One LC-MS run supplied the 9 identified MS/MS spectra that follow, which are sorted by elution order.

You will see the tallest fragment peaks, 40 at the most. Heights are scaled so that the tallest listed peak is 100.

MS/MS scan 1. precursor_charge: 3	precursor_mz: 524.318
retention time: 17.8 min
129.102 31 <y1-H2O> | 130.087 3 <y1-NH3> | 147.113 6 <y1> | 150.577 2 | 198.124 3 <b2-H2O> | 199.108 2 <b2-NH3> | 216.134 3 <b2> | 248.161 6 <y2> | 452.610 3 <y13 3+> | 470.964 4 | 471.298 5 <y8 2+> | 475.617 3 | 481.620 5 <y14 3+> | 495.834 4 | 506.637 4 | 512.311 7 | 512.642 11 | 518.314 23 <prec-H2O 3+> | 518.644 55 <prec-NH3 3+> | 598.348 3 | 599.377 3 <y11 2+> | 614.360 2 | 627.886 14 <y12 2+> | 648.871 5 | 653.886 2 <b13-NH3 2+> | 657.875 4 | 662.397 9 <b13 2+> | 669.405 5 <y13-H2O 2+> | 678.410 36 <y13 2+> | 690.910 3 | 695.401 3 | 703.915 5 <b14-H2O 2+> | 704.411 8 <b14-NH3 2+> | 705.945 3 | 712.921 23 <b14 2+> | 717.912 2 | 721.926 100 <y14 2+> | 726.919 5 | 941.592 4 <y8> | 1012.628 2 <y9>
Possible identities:
1. KSTGGKAPRKQLATK, probability 99%
Formula: C67H123N23O20; Explained intensity: 85%; Backbone bonds with an ion: 8 of 14; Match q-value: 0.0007

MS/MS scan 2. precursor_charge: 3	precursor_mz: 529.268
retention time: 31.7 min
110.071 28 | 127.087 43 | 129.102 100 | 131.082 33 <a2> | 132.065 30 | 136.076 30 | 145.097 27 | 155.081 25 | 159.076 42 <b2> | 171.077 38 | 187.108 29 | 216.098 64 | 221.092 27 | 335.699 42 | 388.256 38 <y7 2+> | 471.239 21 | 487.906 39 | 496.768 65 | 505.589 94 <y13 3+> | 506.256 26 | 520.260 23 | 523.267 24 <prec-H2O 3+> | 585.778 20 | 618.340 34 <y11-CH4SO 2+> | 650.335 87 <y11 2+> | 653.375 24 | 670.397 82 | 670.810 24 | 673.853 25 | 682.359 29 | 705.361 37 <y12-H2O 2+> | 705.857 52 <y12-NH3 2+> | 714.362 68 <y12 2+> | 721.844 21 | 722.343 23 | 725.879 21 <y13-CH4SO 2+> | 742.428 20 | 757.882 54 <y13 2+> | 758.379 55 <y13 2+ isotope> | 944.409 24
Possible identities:
1. ASQDM(ox)FDKKTKASL, probability 90%
Formula: C67H112N18O24S; Explained intensity: 40%; Backbone bonds with an ion: 4 of 13; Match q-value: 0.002

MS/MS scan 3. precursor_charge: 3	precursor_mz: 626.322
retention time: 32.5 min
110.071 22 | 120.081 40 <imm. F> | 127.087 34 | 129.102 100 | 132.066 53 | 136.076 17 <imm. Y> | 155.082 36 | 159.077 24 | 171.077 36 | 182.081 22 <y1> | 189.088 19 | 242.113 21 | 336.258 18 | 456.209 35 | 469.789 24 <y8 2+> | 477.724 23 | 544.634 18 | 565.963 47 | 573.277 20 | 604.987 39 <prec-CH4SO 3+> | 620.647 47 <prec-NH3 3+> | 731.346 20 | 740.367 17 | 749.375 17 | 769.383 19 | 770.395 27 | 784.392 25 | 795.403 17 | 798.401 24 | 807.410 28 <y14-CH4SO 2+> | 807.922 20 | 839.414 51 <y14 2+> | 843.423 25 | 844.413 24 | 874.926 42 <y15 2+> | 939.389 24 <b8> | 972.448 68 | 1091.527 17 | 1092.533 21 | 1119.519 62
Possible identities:
1. KASQDM(ox)FDKKTKASLY, probability 90%
Formula: C82H133N21O27S; Explained intensity: 27%; Backbone bonds with an ion: 4 of 15; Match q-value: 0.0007

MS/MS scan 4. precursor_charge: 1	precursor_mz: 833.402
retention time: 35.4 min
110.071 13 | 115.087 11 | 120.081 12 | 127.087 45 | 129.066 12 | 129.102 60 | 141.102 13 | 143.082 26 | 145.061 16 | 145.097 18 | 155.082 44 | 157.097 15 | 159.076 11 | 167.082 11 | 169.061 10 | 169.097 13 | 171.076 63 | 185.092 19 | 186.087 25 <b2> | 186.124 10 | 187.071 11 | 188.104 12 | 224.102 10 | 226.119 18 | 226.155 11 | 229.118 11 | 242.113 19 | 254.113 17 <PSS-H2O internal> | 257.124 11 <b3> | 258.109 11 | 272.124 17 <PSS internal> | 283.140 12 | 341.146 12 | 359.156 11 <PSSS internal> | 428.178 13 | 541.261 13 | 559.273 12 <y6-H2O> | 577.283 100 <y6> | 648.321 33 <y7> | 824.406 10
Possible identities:
1. GQAPSSSSL, probability 85%
2. GAGASSSLSP, probability 5%
More than one sequence is compatible with the scan.
Formula: C33H56N10O15; Explained intensity: 28%; Backbone bonds with an ion: 2 of 8; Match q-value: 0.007

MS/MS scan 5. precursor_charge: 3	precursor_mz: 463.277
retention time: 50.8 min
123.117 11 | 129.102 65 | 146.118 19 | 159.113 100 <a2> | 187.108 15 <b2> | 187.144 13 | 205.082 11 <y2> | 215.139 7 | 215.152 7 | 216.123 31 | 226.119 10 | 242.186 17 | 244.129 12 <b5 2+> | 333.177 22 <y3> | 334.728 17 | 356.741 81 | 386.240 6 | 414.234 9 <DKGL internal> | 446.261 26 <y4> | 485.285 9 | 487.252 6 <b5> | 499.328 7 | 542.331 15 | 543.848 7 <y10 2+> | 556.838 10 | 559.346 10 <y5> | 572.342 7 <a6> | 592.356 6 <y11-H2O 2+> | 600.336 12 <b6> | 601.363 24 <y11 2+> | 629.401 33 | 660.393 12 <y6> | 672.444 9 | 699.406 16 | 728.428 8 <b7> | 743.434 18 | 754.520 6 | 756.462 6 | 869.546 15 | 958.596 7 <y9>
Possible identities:
1. SVDKGLKTILKDA, probability 99%
Formula: C61H110N16O20; Explained intensity: 41%; Backbone bonds with an ion: 10 of 12; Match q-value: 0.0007

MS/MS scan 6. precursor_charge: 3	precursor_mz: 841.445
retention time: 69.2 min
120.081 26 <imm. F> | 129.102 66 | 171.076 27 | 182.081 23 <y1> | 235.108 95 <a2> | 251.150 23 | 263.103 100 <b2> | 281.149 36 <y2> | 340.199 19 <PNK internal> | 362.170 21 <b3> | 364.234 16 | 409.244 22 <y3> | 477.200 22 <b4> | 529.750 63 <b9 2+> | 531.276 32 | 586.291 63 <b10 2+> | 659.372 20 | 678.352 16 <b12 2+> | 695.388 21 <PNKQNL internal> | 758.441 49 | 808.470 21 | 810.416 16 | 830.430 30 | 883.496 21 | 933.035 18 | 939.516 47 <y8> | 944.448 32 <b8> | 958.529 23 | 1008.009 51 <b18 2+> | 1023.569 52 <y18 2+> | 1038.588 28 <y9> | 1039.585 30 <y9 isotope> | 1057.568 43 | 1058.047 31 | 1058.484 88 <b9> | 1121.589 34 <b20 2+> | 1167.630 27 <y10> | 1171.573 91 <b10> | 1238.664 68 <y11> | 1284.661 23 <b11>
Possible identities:
1. DFVDPNKQNLIAEVSTKDVKVY, probability 99%
Formula: C113H180N28O37; Explained intensity: 71%; Backbone bonds with an ion: 14 of 21; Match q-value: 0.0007

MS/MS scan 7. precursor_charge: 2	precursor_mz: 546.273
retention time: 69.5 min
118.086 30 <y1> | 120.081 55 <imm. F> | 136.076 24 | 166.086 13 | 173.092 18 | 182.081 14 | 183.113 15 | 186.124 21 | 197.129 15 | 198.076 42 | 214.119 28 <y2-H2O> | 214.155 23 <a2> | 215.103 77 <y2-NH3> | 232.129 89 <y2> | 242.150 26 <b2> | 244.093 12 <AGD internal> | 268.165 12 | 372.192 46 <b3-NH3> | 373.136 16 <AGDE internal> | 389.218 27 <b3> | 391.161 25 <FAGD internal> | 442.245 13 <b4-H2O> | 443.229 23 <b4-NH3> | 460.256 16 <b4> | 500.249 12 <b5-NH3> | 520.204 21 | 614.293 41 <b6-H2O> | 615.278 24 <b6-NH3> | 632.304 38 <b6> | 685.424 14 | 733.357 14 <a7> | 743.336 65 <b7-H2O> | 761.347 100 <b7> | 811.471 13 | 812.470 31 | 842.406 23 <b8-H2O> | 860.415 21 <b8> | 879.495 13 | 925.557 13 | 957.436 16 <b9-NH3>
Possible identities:
1. QLFAGDEVNV, probability 99%
Formula: C48H74N12O17; Explained intensity: 76%; Backbone bonds with an ion: 7 of 9; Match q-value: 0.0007

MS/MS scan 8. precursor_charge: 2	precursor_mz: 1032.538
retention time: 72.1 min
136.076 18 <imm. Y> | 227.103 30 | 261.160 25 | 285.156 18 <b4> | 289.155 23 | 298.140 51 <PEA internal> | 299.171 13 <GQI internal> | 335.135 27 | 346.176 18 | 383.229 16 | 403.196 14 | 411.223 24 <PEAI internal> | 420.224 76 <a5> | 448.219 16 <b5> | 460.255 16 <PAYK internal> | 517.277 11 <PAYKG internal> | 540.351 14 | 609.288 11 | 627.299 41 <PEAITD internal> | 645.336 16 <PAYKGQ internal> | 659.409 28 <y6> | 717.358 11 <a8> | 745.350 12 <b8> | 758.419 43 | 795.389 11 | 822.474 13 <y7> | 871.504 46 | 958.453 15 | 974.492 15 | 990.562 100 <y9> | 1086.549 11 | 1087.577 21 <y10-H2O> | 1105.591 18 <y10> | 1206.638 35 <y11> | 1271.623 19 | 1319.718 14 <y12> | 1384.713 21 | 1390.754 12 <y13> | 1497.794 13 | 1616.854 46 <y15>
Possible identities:
1. GLGGYPEAITDPAYKGQILT, probability 90%
Formula: C94H146N22O30; Explained intensity: 62%; Backbone bonds with an ion: 9 of 19; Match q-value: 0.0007

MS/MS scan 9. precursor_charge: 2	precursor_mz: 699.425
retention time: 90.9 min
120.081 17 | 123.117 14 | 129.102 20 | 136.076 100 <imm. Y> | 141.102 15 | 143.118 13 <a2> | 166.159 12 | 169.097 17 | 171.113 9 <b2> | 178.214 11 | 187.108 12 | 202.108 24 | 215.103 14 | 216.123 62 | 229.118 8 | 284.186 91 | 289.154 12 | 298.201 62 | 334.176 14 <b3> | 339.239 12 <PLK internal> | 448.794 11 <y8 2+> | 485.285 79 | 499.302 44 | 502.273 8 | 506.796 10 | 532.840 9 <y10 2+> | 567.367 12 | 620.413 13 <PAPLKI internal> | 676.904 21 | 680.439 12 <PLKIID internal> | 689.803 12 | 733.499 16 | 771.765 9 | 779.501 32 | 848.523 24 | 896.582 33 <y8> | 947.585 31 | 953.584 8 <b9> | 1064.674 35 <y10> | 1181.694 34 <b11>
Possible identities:
1. GLYPAPLKIIDVV, probability 90%
Formula: C68H112N14O17; Explained intensity: 31%; Backbone bonds with an ion: 5 of 12; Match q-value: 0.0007

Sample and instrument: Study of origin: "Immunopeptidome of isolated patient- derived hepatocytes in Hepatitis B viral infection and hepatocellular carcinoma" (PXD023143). Organism: Homo sapiens. The study maps HLA class I peptides presented by primary hepatocytes isolated from liver tissue of patients with HBV infection and/or hepatocellular carcinoma, to find HBV-derived and tumour-associated antigen peptides for immunotherapy. Hepatocytes from tumour-free and tumour tissues were isolated without perfusion, HLA-I complexes were immunoprecipitated, and the eluted peptides were identified by LC-MS/MS. Prep note: protease digestion skipped. Instrument and fragmentation method: Orbitrap Fusion Lumos, HCD.